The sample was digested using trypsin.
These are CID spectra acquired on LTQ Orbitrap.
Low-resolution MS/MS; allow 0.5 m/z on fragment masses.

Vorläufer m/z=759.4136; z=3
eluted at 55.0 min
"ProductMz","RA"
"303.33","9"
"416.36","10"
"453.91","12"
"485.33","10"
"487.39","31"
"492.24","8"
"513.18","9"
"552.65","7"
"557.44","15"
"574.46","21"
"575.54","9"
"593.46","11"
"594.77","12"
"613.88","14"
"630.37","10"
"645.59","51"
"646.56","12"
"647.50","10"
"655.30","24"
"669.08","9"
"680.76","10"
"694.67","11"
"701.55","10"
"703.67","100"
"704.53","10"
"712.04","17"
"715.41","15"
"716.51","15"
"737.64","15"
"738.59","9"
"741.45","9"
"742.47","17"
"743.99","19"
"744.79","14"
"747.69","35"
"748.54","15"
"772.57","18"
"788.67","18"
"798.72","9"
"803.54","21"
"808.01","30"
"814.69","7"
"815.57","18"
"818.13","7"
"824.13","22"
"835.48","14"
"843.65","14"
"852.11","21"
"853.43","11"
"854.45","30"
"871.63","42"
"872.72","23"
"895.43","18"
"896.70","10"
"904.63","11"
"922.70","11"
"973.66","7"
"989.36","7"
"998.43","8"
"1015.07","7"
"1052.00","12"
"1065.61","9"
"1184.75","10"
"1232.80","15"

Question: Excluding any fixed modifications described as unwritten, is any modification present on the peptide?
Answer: No, none.

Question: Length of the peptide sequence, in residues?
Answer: The peptide is 23 residues long.

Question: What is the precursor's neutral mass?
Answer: The value is 2275.219 Da, the product of (m/z − 1.00728) and 3.

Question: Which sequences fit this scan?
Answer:
1. VSLSTAAAAVPYLQTSAASALQR, 99%

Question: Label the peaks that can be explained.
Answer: y13^2 at 703.67 | y6 at 645.59 | b10 at 871.63 | y4 at 487.39 | y12^2 at 655.30 | b10+i at 872.72 | y16^2 at 824.13 | y8 at 803.54 | b18^2 at 852.11 | y5 at 574.46 | y18^2 or b19^2 at 895.43 | y15^2 at 788.67 | b9 at 772.57 | b15^2 at 737.64 | y5-NH3 or b12-H2O^2 at 557.44 | y7 at 716.51 | b22^2 at 1052.00 | y6+i at 646.56 | y9 at 904.63 | b8 at 701.55 | y3 at 416.36 | b7 at 630.37 | y2 at 303.33 | y5+i at 575.54 | y20^2 at 989.36

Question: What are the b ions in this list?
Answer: b7, b8, b9, b10, b15, b18 and b22.

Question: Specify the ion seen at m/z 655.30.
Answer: The ion at m/z 655.30 is y12^2, corresponding to the last 12 residues (YLQTSAASALQR), charge 2+.

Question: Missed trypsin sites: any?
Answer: Count: 0.

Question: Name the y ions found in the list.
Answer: y2, y3, y4, y5, y6, y7, y8, y9, y12, y13, y15, y16 and y20.